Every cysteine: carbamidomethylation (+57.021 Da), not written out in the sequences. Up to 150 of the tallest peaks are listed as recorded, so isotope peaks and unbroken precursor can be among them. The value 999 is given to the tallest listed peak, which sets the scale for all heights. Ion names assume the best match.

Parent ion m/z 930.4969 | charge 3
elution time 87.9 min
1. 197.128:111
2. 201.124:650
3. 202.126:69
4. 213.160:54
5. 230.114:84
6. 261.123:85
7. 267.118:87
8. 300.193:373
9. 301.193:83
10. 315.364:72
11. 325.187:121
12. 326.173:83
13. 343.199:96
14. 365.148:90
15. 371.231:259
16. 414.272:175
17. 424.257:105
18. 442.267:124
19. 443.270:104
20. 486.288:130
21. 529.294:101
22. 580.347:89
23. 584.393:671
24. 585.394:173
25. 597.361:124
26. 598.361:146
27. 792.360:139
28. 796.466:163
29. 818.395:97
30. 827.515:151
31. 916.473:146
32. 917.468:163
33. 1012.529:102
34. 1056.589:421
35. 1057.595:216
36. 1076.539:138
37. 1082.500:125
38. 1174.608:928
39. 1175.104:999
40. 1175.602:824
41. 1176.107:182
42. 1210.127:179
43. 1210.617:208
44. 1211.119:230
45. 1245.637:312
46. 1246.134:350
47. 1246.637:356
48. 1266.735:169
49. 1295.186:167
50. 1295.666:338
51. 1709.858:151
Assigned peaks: 584.393 = y5, 796.466 = y7, 1056.589 = y9, 1266.735 = y11, 1709.858 = y15, 1076.539 = y19^2, 1174.608 = y21^2, 1210.127 = y22^2, 1245.637 = y23^2, 1295.186 = y24^2, 201.124 = b2, 300.193 = b3, 371.231 = b4, 442.267 = b5, 424.257 = b5-H2O, 414.272 = a5, 197.128 = internal-PV, 213.160 = internal-LV, 261.123 = internal-PY, 326.173 = internal-PVE, 202.126 = b2 isotope, 301.193 = b3 isotope, 585.394 = y5 isotope, 1057.595 = y9 isotope, 1175.104 = y21^2 isotope, 1175.602 = y21^2 2nd isotope, 1176.107 = y21^2 3rd isotope, 1246.134 = y23^2 isotope, 1246.637 = y23^2 2nd isotope
Hits:
1) SLVAAPVEIAECGPEPIPYPDPALKR, fairly high
Molecular formula: C126H201N31O38S
Theoretical neutral mass: 2788.4470 Da
Mass error: +7.9 ppm
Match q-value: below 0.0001
Observed mass: 2788.469 Da

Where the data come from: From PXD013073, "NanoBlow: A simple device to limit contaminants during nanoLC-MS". Species sampled: Mus musculus. Conditions of this sample: material: brain tryptic digest; dose: 100 ng peptide injected. The protein sample was treated with trypsin for digestion. The peptide ions were fragmented by HCD; the mass spectrometer was Q Exactive.